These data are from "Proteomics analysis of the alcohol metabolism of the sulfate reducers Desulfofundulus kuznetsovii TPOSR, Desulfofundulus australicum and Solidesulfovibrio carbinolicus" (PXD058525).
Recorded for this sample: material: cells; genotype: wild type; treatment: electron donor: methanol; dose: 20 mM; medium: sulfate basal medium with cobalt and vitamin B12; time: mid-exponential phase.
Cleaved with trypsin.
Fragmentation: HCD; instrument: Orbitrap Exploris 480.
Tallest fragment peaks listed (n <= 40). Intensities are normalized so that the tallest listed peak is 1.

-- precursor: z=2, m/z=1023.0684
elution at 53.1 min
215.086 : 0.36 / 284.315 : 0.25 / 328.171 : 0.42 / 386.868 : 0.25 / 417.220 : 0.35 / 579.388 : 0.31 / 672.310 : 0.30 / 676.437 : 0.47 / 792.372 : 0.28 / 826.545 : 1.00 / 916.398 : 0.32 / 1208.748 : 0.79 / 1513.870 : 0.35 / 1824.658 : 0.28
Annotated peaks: y8 826.545 | y11 +WPV 1208.748 | y14 +GTF 1513.870 | b4 417.220 | b2-H2O 215.086 | b3-H2O 328.171 | b7-H2O 672.310 | PVVLAV internal 579.388
Best hit: MTLADGTFWPVPVVLAVTK [0.60]; alternatively another sequence or form [0.40]